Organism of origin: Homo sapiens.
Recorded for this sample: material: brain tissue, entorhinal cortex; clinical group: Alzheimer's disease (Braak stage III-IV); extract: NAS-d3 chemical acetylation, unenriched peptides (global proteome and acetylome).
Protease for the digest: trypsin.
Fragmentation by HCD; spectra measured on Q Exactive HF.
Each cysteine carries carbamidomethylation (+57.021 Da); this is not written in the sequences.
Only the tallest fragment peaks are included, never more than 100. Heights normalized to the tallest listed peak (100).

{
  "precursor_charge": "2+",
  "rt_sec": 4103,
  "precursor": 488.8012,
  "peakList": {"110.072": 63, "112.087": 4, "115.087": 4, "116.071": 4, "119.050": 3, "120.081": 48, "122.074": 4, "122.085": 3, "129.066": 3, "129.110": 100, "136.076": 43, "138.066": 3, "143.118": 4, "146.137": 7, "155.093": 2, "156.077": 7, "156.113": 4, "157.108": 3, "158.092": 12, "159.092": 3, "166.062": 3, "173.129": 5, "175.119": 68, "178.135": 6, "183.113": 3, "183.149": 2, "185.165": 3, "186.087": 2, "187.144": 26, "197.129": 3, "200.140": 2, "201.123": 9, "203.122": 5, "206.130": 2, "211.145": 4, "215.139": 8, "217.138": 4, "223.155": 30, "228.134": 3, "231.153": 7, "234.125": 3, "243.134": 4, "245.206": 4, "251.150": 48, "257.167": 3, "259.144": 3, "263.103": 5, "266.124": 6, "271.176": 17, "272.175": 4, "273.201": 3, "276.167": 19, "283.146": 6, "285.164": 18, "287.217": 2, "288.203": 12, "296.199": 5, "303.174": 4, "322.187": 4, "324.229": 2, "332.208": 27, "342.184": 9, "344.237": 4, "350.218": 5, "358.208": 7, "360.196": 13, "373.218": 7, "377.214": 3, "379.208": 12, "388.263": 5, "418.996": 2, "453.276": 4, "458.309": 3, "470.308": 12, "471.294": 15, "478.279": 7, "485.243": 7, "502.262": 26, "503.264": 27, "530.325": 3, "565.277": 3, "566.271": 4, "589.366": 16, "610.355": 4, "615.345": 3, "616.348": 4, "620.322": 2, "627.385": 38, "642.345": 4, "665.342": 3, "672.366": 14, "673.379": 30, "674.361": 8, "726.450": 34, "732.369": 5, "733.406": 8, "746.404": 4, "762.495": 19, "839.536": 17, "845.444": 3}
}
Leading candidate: HLVPLIER
ID confidence: 95%
Elemental formula: C45H77N13O11 | Calculated monoisotopic mass: 975.5866 Da | Intensity explained: 32% | Bonds covered: 5 of 7 | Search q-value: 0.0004 | Stretches of unproven order: L5-E7
Peaks accounted for: 110.072 (imm(H)) | 112.087 (imm(R-NH3)) | 157.108 (y1-H2O) | 158.092 (y1-NH3) | 175.119 (y1) | 223.155 (a2) | 251.150 (b2) | 324.229 (int PLI) | 332.208 (b3-H2O) | 350.218 (b3) | 530.325 (y4) | 610.355 (y5-NH3) | 627.385 (y5) | 726.450 (y6) | 839.536 (y7)